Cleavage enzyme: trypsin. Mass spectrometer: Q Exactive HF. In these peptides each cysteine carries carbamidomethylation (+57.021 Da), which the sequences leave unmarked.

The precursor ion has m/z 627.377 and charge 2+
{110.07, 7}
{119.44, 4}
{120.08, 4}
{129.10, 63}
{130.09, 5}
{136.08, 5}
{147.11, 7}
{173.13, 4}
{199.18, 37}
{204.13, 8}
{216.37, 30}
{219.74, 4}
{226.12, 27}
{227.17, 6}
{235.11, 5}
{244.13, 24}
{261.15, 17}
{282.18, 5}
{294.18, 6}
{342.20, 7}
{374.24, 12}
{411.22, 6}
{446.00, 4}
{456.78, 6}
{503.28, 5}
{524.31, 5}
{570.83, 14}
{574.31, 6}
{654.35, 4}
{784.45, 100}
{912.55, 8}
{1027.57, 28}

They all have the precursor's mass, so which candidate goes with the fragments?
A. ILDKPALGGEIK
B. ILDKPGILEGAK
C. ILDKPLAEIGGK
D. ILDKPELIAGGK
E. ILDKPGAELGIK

Choice C (ILDKPLAEIGGK). Matched b and y ion counts: 9 for A, 8 for B, 13 for C, 10 for D and 8 for E.

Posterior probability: 99%
Peak labels: y1-H2O 129.10; y1-NH3 130.09; y1 147.11; a2 199.18; y2 204.13; b2 227.17; y3-NH3 244.13; y3 261.15; int PLA 282.18; b3 342.20; y4 374.24; int PLAE 411.22; y9^2 456.78; y5 503.28; int PLAEI 524.31; y11^2 570.83; y6 574.31; y8 784.45; y9 912.55; y10 1027.57